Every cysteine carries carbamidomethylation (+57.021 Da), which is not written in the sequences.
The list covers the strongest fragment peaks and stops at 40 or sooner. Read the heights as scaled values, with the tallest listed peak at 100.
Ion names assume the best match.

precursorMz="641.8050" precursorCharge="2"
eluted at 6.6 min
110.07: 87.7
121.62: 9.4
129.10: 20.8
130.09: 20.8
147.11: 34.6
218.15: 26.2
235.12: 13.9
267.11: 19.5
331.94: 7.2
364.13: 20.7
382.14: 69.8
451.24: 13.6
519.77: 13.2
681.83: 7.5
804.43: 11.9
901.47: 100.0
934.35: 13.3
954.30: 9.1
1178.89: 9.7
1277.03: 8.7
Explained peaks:
y1	147.11
y2	218.15
y8	804.43
y9	901.47
y9^2	451.24
y10^2	519.77
b3	382.14
y1-H2O	129.10
y1-NH3	130.09
b3-H2O	364.13
b9-H2O	934.35
internal-HP	235.12
internal-EH	267.11
immonium H	110.07
ID: DEHPSNANSLAK
Certainty: 90%
PTMs: none
Elemental formula: C52H83N17O21
Bond coverage: 5 of 11
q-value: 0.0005
Protein: Nephrocystin 3-like N-terminal domain-containing protein (ASPBRDRAFT_211648, A0A1L9U3L0)
Protein positions: 538-549
Taxon: Aspergillus brasiliensis

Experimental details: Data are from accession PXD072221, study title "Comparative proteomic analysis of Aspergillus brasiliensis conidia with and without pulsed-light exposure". Organism(s): Aspergillus brasiliensis CBS 101740. Experimental condition: strain: CBS 101740; material: conidia; treatment: pulsed light; dose: 1.24 J/cm2. enzyme=trypsin. Instrument for these spectra: Q Exactive HF.